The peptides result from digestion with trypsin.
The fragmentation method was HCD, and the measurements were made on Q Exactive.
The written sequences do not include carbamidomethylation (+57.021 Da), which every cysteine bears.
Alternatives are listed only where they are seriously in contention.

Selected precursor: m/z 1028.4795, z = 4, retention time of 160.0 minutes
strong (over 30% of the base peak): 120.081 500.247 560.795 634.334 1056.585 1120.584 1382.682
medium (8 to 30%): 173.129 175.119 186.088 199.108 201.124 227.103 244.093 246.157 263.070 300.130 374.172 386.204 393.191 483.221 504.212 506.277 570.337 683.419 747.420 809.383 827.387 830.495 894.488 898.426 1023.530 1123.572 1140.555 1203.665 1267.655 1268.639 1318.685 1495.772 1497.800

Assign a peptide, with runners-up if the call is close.
SLGQNPTEAELQDM(ox)INEVDADGNGTIDFPEFIQLM(ox)AR (prob. 0.99)

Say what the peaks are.
- 175.119: y1
- 246.157: y2
- 393.191: y3
- 506.277: y4
- 634.334: y5
- 747.420: y6
- 894.488: y7
- 1023.530: y8
- 1120.584: y9
- 560.795: y9^2
- 1267.655: y10
- 1382.682: y11
- 1495.772: y12
- 201.124: b2
- 386.204: b4
- 500.247: b5
- 827.387: b8
- 898.426: b9
- 1140.555: b11
- 570.337: y5-CH4SO
- 683.419: y6-CH4SO
- 830.495: y7-CH4SO
- 1056.585: y9-CH4SO
- 1318.685: y11-CH4SO
- 483.221: b5-NH3
- 809.383: b8-H2O
- 173.129: a2
- 186.088: internal-GQ
- 199.108: internal-PT
- 227.103: internal-PE
- 244.093: internal-QD
- 263.070: internal-DM(ox)
- 300.130: internal-GQN
- 374.172: internal-FPE
- 504.212: internal-LQDM(ox)
- 120.081: imm F

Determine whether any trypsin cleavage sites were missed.
Zero missed sites.

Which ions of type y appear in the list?
y1, y2, y3, y4, y5, y6, y7, y8, y9, y10, y11 and y12.